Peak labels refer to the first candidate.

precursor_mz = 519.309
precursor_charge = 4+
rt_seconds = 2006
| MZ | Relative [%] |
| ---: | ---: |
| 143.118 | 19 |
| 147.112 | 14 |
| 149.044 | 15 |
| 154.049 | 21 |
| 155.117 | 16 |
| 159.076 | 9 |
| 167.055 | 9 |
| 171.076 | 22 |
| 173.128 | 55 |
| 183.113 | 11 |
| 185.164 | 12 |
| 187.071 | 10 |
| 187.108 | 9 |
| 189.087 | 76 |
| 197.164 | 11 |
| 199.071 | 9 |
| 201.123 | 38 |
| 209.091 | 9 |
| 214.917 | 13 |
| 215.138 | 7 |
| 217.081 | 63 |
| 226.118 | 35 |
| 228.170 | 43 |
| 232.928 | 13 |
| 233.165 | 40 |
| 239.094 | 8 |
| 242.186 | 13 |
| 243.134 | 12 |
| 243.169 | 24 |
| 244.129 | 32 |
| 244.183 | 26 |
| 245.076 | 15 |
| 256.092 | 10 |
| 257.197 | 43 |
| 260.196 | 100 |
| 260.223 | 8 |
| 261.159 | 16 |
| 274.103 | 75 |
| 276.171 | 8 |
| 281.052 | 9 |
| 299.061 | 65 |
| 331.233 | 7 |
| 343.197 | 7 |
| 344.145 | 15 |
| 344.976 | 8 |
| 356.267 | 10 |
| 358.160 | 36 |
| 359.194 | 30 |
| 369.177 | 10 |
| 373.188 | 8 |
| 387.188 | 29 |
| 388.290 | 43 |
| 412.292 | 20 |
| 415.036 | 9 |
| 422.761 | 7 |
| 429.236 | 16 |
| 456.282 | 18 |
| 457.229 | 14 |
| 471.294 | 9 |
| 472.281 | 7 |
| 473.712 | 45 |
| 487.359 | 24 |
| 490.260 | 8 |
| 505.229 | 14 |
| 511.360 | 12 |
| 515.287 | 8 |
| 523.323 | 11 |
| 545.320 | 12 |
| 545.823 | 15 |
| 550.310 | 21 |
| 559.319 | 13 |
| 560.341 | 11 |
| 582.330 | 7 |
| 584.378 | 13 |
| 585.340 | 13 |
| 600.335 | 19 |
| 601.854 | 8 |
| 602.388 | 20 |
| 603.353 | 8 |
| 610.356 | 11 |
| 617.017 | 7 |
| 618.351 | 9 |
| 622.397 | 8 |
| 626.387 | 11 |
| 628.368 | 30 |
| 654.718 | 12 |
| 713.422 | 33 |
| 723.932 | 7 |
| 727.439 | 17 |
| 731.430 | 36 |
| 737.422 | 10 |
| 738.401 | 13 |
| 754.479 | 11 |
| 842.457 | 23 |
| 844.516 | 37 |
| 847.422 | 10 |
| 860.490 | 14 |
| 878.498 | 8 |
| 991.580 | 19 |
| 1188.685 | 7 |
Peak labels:
  260.20 y2 +KL
  388.29 y3 +K
  487.36 y4 +V
  244.18 y4^2
  602.39 y5 +D
  731.43 y6 +E
  844.52 y7 +L
  422.76 y7^2
  991.58 y8 +F
  560.34 y9^2 +K
  723.93 y12^2 +LVD
  201.12 b2 +LS
  387.19 b4 +EG
  628.37 b6 +LK
  242.19 y2-H2O
  243.17 y2-NH3
  584.38 y5-H2O
  713.42 y6-H2O
  183.11 b2-H2O
  369.18 b4-H2O
  610.36 b6-H2O
  173.13 a2
  359.19 a4
  256.09 internal-SEG-H2O
  274.10 internal-SEG
  343.20 internal-VDK
  344.15 internal-EDV
  356.27 internal-VKK
  358.16 internal-LED
  412.29 internal-GLKL
  456.28 internal-KLVD
  457.23 internal-LEDV
  471.29 internal-DVKK
  505.23 internal-FLED
Possible peptides: {"LSEGLKLVDKFLEDVKKL": "99%"}
Modified residues: none
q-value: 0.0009
Protein match: Alpha-1-antitrypsin (SERPINA1, P01009)
Position in protein: 144-161
Protein's organism: Homo sapiens
Precursor neutral mass: 2073.207 Da
Stretches of unproven order: L1-S2, E3-G4, L5-K6, L7-D9, K17-L18

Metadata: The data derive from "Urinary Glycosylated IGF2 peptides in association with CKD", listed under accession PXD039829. In terms of species, the sample is from Homo sapiens. Experimental condition: material: urine; method: CE-MS/MS, Orbitrap Velos, positive mode, HCD. Protease digestion: not performed.